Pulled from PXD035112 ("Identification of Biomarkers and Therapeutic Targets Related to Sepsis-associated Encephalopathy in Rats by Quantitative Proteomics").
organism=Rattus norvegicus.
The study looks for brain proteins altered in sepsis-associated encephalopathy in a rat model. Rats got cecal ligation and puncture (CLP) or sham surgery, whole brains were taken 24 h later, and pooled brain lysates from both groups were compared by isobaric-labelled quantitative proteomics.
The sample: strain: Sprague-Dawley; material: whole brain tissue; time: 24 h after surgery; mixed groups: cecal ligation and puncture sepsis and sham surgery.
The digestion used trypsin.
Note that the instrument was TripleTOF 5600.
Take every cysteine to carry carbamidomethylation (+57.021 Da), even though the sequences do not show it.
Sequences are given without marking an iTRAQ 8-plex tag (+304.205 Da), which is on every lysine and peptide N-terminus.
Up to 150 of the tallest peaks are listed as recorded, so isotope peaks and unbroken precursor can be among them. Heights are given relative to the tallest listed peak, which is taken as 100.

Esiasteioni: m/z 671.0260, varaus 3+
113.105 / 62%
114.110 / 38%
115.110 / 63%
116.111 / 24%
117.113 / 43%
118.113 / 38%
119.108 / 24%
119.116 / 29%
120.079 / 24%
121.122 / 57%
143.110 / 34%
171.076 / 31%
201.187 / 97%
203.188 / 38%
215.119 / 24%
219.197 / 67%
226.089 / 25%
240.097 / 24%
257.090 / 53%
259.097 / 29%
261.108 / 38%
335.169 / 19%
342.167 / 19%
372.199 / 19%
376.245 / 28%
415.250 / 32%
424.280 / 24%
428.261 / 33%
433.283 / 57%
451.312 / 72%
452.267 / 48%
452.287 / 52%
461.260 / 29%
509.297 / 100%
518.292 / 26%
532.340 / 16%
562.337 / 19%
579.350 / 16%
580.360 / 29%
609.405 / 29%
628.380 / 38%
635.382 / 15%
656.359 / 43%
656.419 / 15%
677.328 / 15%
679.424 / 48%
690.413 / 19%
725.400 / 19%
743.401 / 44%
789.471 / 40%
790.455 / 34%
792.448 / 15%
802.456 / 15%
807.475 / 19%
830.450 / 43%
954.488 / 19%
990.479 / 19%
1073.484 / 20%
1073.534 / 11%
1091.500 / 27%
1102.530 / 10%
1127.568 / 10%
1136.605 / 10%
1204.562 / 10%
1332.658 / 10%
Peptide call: FGFSSCTLQVEK
Match probability: 99%
Mods: only the fixed ones
Elemental formula: C76[13C]14H143N21[15N]2O26S
Theoretical neutral mass: 2010.0706 Da
Mass error: -7.2 ppm
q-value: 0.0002
Protein: Probable proton-coupled zinc antiporter SLC30A3 (Slc30a3, Q6QIX3)
Position in protein: 360-371
Protein's organism: Rattus norvegicus
Neutral mass: 2010.056 Da
Stretches of unproven order: none
Peak annotations: tag reporter at 113.105, tag reporter at 114.110, tag reporter at 115.110, tag reporter at 116.111, tag reporter at 117.113, tag reporter at 118.113, tag reporter at 119.108, tag reporter at 119.116, tag reporter at 121.122, a1 at 424.280, y1 at 451.312, y5-NH3++ at 452.267, b1 at 452.287, b2 at 509.297, y2-H2O at 562.337, y2 at 580.360, a3 at 628.380, b3 at 656.359, y3 at 679.424, b4-H2O at 725.400, b4 at 743.401, y4-H2O at 789.471, y4-NH3 at 790.455, y4 at 807.475, b5 at 830.450, b6 at 990.479, b7-H2O at 1073.484, b7 at 1091.500, b9 at 1332.658